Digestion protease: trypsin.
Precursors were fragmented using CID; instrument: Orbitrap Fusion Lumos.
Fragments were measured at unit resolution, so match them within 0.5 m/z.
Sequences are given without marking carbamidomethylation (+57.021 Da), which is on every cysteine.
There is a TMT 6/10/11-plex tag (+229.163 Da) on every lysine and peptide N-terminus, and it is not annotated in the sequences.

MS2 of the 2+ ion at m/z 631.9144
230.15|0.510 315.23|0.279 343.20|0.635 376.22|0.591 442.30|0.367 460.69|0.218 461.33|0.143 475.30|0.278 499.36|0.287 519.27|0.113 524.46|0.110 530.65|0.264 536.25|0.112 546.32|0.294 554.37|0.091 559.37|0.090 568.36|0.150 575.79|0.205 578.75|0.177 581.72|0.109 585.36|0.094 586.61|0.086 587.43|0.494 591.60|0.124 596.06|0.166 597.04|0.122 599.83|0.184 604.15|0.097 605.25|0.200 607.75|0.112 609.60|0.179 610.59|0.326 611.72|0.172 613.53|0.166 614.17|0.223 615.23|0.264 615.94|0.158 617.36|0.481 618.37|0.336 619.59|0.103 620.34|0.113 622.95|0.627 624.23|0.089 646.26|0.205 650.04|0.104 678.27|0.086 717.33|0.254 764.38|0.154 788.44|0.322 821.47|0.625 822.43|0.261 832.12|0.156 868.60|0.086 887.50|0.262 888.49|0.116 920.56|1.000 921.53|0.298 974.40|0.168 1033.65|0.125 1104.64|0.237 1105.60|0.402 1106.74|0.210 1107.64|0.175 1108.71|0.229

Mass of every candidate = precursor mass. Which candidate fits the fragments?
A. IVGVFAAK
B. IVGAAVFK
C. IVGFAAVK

Candidate C, IVGFAAVK.

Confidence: 99%
Assignments: 920.56 (y7) | 343.20 (b1) | 622.95 (parent-H2O++) | 821.47 (y6) | 376.22 (y1) | 617.36 (y4) | 442.30 (b2) | 788.44 (b6) | 921.53 (y7 isotope) | 546.32 (y3) | 499.36 (b3) | 315.23 (a1) | 475.30 (y2) | 887.50 (b7) | 822.43 (y6 isotope) | 717.33 (b5) | 764.38 (y5) | 888.49 (b7 isotope)